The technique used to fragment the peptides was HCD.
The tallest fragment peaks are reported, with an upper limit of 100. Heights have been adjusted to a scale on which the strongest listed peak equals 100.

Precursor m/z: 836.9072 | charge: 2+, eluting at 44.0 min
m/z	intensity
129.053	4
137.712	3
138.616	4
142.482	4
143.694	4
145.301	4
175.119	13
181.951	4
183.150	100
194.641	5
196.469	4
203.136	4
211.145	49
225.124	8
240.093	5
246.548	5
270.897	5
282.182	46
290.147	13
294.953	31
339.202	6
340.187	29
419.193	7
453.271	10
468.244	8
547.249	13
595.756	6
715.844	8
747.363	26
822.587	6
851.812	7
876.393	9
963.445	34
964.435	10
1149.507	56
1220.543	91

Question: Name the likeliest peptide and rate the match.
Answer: (+42.01)-SIPIAGESESLQEDR
How sure: 0.99

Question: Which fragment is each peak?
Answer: 175.119 = y1; 183.150 = internal IP-CO; 211.145 = internal IP; 225.124 = b2-H2O; 282.182 = internal PIA; 290.147 = y2; 339.202 = internal PIAG; 340.187 = b3; 419.193 = y3; 453.271 = b4; 468.244 = internal PIAGE; 547.249 = y4; 715.844 = y13++; 747.363 = y6; 963.445 = y8; 1149.507 = y10; 1220.543 = y11